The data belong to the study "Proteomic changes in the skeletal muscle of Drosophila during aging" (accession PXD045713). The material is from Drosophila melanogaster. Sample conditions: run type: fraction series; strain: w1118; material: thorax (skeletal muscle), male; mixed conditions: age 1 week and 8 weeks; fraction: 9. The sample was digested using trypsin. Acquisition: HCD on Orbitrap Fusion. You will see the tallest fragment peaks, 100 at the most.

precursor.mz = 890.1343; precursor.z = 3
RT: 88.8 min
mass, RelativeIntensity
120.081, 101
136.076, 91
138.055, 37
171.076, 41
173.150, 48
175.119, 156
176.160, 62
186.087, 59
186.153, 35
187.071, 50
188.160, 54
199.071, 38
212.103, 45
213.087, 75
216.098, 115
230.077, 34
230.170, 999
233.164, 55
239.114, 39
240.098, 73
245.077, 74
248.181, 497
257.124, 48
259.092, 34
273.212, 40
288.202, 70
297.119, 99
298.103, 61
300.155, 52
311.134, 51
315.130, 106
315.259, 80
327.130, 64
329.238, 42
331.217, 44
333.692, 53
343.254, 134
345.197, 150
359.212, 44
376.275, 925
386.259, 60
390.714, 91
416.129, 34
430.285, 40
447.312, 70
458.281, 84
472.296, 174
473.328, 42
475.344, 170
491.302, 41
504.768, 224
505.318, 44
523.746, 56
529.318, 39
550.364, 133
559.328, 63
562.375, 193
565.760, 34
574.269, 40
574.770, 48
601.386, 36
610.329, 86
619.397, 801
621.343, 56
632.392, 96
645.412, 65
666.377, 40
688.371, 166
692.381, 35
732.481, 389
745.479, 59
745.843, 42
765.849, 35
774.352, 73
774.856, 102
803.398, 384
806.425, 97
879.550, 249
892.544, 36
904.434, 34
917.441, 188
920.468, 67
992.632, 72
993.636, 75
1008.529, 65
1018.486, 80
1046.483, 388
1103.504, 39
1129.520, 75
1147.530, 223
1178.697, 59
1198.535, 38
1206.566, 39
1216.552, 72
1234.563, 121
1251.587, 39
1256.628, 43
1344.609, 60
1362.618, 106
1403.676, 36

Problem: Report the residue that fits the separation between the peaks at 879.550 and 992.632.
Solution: The two peaks differ by 113.082; this matches leucine or isoleucine (L/I), residue mass 113.084.

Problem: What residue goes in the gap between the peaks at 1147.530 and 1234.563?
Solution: The difference is 87.033, which corresponds to serine (S), residue mass 87.032.

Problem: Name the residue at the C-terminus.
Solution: Lysine, K.

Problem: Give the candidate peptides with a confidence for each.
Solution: [TMT6plex]-IESEDNETSQQGELFLGSVK[TMT6plex]
Reliability: 90%

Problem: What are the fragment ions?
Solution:
m/z 376.275: y1
m/z 475.344: y2
m/z 562.375: y3
m/z 619.397: y4
m/z 732.481: y5
m/z 879.550: y6
m/z 992.632: y7
m/z 1178.697: y9
m/z 343.254: b1
m/z 472.296: b2
m/z 559.328: b3
m/z 688.371: b4
m/z 803.398: b5
m/z 917.441: b6
m/z 1046.483: b7
m/z 1147.530: b8
m/z 1234.563: b9
m/z 1362.618: b10
m/z 601.386: y4-H2O
m/z 1129.520: b8-H2O
m/z 1216.552: b9-H2O
m/z 1344.609: b10-H2O
m/z 315.259: a1
m/z 1018.486: a7
m/z 1206.566: a9
m/z 186.087: int QG
m/z 187.071: int GE
m/z 216.098: int SQ
m/z 230.077: int DN
m/z 245.077: int ED
m/z 257.124: int QQ
m/z 297.119: int QGE-H2O
m/z 300.155: int GEL
m/z 315.130: int QGE
m/z 120.081: immonium F
m/z 230.170: cleaved tag
m/z 993.636: y7 13C

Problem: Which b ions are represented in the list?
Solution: b1, b2, b3, b4, b5, b6, b7, b8, b9 and b10.

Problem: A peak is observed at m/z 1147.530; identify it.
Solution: m/z 1147.530 is assigned as b8, that is, the first 8 residues (IESEDNET), charge 1+.

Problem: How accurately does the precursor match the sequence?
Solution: Theory gives m/z 890.1288; the error is then +6.2 ppm.

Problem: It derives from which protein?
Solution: Beta-alanine-activating enzyme (Aasdh, Q9VLL0), residues 364 to 383; the same sequence is also encoded elsewhere (other genes: 1).